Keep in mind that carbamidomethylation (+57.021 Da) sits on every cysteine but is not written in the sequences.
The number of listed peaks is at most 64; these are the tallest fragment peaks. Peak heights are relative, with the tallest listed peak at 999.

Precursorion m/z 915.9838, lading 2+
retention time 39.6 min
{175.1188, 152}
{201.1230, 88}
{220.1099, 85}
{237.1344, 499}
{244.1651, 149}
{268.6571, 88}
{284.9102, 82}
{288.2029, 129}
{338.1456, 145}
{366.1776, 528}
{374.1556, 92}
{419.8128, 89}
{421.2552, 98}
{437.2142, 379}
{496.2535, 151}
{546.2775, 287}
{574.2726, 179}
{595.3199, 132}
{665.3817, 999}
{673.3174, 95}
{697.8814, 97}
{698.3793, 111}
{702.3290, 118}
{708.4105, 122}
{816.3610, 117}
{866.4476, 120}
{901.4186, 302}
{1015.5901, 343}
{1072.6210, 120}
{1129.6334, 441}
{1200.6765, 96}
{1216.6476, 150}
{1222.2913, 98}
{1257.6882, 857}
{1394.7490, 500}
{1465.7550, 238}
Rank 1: VHEAHGAGGPPLIVYTGR
Estimated probability: 99%
Elemental formula: C82H127N25O23 | Monoisotopic mass: 1829.9537 Da | Matched intensity: 65% | Bonds covered: 13 of 17 | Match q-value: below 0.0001 | Protein's organism: Myxococcus xanthus | Neutral mass: 1829.953 Da | Residues whose order the peaks leave open: P10-L12, Y15-G17
Ion assignments:
{175.1188, 152} = y1
{201.1230, 88} = none
{220.1099, 85} = none
{237.1344, 499} = b2
{244.1651, 149} = none
{268.6571, 88} = none
{284.9102, 82} = none
{288.2029, 129} = none
{338.1456, 145} = internal-HEA
{366.1776, 528} = b3
{374.1556, 92} = none
{419.8128, 89} = none
{421.2552, 98} = none
{437.2142, 379} = b4
{496.2535, 151} = y4
{546.2775, 287} = a5
{574.2726, 179} = b5
{595.3199, 132} = y5
{665.3817, 999} = none
{673.3174, 95} = none
{697.8814, 97} = y14++
{698.3793, 111} = y14++ isotope
{702.3290, 118} = b7
{708.4105, 122} = y6
{816.3610, 117} = none
{866.4476, 120} = y17++
{901.4186, 302} = none
{1015.5901, 343} = y9
{1072.6210, 120} = y10
{1129.6334, 441} = y11
{1200.6765, 96} = y12
{1216.6476, 150} = none
{1222.2913, 98} = none
{1257.6882, 857} = y13
{1394.7490, 500} = y14
{1465.7550, 238} = none

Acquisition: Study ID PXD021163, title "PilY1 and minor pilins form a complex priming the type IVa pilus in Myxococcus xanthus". Source species: Myxococcus xanthus DK 1622. The sample: strain: DK1622 derivative. Digestion: trypsin. Spectrometer: Q Exactive.